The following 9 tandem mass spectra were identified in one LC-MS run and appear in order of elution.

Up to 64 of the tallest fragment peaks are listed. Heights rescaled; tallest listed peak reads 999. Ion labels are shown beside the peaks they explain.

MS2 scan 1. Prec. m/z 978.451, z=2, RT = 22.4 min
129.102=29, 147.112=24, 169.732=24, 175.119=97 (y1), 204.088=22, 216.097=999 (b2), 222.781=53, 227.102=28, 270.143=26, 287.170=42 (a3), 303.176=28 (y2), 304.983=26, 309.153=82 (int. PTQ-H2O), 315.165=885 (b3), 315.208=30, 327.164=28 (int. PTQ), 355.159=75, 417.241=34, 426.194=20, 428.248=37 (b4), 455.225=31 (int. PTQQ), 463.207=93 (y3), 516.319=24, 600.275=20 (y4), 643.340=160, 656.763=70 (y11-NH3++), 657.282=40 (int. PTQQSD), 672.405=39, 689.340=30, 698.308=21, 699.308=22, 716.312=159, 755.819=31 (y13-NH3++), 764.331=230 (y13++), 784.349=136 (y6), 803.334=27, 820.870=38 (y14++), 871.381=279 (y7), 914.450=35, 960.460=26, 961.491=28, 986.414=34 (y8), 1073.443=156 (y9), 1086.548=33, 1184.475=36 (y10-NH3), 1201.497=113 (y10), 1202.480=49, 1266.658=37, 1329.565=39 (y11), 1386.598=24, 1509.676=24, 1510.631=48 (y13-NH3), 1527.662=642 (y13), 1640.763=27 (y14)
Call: TNVLPTQQSDSPSHC[Carbamidomethyl]QR isolated at M+1 (almost certain)

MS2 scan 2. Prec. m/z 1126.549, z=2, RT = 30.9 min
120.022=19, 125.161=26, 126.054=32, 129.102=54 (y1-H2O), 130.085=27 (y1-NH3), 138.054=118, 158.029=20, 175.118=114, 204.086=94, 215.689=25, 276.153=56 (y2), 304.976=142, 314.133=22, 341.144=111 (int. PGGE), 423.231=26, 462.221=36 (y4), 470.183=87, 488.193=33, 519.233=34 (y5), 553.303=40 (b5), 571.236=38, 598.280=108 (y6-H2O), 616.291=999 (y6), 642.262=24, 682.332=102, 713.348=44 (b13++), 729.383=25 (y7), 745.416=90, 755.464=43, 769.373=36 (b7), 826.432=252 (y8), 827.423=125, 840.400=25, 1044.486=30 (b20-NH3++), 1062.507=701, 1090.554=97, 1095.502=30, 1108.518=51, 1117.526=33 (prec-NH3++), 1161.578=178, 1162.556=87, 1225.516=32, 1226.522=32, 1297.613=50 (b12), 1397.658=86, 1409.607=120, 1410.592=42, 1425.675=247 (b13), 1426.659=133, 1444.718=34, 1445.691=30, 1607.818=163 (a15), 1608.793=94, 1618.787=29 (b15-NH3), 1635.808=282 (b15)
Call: GREPLSEASNQQQPLPGGEEK isolated at M+1 (highly likely)

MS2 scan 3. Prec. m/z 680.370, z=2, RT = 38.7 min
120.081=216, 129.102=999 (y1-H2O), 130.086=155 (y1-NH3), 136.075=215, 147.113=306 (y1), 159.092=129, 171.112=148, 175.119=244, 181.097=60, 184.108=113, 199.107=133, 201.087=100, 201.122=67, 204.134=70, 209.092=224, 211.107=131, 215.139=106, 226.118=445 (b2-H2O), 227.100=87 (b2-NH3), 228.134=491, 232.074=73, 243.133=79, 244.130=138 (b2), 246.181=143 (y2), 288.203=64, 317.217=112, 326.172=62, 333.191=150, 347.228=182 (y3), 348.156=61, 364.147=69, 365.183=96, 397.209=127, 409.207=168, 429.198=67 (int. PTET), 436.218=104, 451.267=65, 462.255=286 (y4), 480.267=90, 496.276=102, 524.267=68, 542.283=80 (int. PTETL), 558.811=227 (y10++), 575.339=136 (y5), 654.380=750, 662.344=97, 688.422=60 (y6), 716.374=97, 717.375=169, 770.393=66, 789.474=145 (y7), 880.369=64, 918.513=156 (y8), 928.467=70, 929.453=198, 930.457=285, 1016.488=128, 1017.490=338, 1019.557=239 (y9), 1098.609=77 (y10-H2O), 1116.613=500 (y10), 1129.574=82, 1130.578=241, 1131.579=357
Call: DKPTETLLN[Deamidated]TVK (almost certain)

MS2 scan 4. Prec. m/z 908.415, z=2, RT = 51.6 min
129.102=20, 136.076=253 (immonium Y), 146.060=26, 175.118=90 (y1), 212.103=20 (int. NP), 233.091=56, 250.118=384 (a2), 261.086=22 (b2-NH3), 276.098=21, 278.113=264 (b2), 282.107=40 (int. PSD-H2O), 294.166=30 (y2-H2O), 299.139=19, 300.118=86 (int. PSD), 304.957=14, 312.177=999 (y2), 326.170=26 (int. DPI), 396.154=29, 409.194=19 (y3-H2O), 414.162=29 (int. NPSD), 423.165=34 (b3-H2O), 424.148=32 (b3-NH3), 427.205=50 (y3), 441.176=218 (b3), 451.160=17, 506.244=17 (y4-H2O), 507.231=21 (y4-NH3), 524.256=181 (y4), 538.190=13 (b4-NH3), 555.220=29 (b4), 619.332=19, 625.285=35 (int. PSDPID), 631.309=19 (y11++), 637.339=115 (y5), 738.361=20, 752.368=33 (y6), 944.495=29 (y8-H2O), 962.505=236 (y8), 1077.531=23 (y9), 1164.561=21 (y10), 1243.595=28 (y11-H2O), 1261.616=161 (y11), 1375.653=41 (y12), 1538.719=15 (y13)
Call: NYYNPSDPIDIPN[Deamidated]HR (almost certain)

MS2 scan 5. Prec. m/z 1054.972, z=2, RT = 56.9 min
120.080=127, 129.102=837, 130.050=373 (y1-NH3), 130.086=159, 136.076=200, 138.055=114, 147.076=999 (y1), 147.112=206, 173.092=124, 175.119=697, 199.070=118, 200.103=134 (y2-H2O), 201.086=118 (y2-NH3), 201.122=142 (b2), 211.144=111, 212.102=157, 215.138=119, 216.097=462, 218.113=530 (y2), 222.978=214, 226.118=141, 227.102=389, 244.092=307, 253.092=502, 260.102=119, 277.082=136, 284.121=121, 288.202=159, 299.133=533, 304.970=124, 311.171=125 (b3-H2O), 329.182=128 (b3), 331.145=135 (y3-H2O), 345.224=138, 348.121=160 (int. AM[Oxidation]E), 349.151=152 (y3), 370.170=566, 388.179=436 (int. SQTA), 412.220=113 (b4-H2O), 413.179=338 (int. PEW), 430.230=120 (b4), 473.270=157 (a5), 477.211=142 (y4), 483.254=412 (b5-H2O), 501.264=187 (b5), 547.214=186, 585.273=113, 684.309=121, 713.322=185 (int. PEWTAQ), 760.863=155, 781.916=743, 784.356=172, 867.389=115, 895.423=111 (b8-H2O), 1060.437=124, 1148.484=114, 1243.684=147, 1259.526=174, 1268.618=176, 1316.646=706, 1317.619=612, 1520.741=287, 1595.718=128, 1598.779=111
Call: ISQTAPEWTAQAM[Oxidation]EAQMAQ isolated at M+1 (highly likely)

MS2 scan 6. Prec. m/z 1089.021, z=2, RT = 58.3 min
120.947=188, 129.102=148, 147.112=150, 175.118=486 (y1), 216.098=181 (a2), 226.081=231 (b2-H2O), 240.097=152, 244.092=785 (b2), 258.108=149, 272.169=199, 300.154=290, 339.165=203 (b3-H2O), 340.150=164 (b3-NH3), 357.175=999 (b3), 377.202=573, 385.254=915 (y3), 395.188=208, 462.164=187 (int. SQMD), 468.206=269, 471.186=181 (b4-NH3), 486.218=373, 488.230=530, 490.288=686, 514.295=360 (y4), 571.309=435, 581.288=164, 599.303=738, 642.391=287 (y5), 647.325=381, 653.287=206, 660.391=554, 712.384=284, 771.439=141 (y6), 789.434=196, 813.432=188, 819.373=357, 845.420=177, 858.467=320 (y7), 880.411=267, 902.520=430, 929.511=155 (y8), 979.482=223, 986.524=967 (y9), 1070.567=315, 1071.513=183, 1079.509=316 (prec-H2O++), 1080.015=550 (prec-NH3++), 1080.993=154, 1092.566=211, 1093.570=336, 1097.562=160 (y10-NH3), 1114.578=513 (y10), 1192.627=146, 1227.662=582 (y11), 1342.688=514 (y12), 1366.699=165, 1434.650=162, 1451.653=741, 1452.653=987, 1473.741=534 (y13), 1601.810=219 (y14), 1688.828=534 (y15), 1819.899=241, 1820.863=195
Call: QDIMSQMDLQGASEKEPLR isolated at M+1 (almost certain)

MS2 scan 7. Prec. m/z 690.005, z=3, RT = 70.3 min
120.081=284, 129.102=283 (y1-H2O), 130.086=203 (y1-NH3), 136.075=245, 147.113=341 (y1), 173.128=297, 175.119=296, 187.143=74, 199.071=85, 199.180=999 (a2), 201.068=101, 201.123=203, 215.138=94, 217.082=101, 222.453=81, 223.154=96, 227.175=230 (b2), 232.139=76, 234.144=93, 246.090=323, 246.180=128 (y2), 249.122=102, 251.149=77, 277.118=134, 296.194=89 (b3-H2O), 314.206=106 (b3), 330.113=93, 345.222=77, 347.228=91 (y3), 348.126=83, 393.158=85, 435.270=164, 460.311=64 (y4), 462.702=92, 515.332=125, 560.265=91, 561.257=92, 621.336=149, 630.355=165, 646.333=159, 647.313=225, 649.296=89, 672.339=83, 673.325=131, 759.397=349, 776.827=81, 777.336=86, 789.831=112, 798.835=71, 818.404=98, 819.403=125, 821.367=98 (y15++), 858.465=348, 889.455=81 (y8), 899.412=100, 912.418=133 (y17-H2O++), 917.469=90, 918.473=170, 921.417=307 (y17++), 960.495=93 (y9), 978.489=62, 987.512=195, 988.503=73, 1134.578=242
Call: LISLTDENALAGNEELTVK + a calcium ion in place of two protons (+37.947 Da) (site open) (highly likely)

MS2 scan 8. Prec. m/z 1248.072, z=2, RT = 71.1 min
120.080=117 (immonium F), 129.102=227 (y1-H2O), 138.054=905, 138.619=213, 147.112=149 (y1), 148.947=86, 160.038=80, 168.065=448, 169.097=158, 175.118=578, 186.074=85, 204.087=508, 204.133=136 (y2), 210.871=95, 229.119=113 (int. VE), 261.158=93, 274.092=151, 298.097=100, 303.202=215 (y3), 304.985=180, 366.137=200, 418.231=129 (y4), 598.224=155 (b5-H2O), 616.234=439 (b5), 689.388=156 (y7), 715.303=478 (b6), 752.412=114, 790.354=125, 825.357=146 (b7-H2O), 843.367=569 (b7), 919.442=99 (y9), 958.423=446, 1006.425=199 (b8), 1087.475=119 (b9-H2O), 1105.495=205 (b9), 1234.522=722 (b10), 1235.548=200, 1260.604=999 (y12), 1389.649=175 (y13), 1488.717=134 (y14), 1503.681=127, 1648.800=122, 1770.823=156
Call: ESFHDVQYVEPPFDDSIADVGK isolated at M+1 (almost certain)

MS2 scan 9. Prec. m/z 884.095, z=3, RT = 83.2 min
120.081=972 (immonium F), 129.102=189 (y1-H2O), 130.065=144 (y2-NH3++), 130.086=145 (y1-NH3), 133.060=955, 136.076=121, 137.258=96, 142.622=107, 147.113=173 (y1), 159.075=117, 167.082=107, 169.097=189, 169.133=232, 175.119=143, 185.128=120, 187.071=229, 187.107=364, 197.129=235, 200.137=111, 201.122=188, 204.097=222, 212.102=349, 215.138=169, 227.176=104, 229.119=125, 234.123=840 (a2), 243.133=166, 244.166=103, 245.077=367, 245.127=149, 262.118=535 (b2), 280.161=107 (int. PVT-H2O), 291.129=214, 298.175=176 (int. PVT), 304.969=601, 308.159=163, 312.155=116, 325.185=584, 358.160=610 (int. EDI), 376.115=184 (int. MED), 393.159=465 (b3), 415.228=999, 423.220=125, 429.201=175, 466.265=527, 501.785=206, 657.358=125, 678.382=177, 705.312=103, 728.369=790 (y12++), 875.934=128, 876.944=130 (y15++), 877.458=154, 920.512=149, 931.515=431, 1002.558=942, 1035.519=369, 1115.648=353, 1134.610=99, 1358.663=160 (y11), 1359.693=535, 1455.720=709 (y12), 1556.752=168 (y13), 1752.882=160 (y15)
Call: NFMEDIFPVTPPELEETIRDEK isolated at M+1 (highly likely)

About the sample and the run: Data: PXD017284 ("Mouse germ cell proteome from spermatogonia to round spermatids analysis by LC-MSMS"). Taxonomy: Mus musculus. The sample: material: male germ cells; time: round spermatids; fraction: fraction 1. Protease: trypsin. Measured on Q Exactive HF (HCD).